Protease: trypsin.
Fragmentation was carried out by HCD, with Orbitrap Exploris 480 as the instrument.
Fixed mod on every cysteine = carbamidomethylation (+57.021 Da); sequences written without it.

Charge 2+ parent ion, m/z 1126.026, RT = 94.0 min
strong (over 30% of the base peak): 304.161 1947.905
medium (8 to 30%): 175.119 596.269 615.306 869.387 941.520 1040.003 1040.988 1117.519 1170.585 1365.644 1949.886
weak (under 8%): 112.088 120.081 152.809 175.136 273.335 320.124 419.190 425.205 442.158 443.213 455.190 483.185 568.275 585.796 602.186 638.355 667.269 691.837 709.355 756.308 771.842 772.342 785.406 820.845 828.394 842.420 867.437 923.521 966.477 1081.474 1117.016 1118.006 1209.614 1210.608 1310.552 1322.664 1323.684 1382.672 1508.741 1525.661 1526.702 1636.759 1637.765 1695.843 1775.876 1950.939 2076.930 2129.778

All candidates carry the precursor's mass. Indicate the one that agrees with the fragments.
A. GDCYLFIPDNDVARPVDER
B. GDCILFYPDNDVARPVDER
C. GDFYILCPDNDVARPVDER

The answer is C.

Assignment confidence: 99%
Peak annotations: 112.088 = imm R-NH3 | 120.081 = imm F | 175.119 = y1 | 304.161 = y2 | 320.124 = b3 | 419.190 = y3 | 442.158 = int PDND | 455.190 = a4 | 483.185 = b4 | 568.275 = a5 | 585.796 = y10(2+) | 596.269 = b5 | 615.306 = y5 | 691.837 = y12(2+) | 709.355 = b6 | 771.842 = y13(2+) | 772.342 = y13(2+) isotope | 828.394 = y14(2+) | 869.387 = b7 | 923.521 = y8-H2O | 941.520 = y8 | 966.477 = y16(2+) | 1040.003 = y17(2+) | 1081.474 = b9 | 1117.016 = precursor-H2O(2+) | 1117.519 = precursor-NH3(2+) | 1170.585 = y10 | 1310.552 = b11 | 1365.644 = y12-NH3 | 1382.672 = y12 | 1525.661 = y13-NH3 | 1636.759 = b14 | 1637.765 = y14-H2O | 1947.905 = b17 | 2076.930 = b18